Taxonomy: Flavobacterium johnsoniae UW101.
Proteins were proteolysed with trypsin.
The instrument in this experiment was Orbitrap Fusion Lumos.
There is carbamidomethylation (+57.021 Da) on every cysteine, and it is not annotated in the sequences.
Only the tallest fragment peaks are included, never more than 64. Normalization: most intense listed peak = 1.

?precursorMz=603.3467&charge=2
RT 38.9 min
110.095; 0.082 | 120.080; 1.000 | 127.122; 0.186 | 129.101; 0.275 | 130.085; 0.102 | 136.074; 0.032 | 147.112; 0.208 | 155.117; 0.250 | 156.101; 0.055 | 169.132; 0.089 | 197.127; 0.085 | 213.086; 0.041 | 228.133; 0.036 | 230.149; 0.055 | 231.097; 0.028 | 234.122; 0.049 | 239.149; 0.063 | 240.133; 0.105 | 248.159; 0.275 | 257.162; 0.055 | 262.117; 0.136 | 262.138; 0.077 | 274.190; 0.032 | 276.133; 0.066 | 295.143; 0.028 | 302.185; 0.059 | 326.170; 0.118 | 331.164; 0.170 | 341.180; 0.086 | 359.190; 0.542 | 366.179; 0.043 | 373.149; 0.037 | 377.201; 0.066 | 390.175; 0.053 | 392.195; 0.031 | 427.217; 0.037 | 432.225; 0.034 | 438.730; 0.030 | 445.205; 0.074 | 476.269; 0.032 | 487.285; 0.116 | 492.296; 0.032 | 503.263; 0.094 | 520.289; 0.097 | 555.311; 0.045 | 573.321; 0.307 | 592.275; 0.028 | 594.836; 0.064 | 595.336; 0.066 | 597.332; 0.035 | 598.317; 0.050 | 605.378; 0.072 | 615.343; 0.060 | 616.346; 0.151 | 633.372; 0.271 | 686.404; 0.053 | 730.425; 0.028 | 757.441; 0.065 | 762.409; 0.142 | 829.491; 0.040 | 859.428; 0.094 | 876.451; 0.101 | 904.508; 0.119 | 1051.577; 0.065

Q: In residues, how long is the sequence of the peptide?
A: The peptide is 10 residues long.

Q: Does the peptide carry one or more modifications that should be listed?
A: Yes, the following: an acetaldehyde adduct on the N-terminus.

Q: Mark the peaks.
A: y1 at 147.11; y2 at 248.16; y3 at 377.20; y4 at 476.27; y5 at 573.32; y6 at 686.40; y7 at 757.44; y8 at 904.51; y9 at 1051.58; b1 at 155.12; b2 at 302.19; b4 at 520.29; b5 at 633.37; b6 at 730.43; b7 at 829.49; y1-H2O at 129.10; y1-NH3 at 130.09; y2-H2O at 230.15; y3-H2O at 359.19; y5-H2O at 555.31; b3-NH3 at 432.23; b4-NH3 at 503.26; b5-NH3 at 616.35; a1 at 127.12; a2 at 274.19; a4 at 492.30; a5 at 605.38; prec-NH3(2+) at 594.84; internal-PV-CO at 169.13; internal-PV at 197.13; internal-ET-H2O at 213.09; internal-ET at 231.10; internal-FF at 295.14; internal-PVE at 326.17; internal-FFA at 366.18; internal-PVET at 427.22; imm. F at 120.08; prec-NH3(2+) isotope at 595.34

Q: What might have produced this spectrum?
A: [+26.0157]-KFFALPVETK, high